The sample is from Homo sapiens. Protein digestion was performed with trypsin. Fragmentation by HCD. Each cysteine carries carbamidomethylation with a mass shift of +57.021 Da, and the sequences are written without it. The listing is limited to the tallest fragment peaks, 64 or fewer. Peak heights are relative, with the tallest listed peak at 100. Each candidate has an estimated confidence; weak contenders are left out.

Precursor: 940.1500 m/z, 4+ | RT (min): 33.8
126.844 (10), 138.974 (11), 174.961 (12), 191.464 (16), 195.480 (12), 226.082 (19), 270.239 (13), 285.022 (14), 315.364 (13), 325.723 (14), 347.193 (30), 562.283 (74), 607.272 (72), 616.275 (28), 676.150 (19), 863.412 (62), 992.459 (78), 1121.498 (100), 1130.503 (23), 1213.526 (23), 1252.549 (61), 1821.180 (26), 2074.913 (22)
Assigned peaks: 226.082: b_2-NH3, 347.193: y_3, 562.283: y_5, 607.272: b_11-H2O++, 616.275: b_11++, 863.412: y_8, 992.459: y_9, 1121.498: y_10, 1130.503: b_10, 1213.526: b_11-H2O, 1252.549: y_11
Shortlist:
1) NQEKESDDALTVNEETSEENNQMEESDVSQAEK with an M+1 precursor | favoured, 75%
2) NQEKESDDALTVNEETSEEN(deam)NQMEESDVSQAEK | outside chance, 5%
3) NQEKESDDALTVN(deam)EETSEENNQMEESDVSQAEK | outside chance, 5%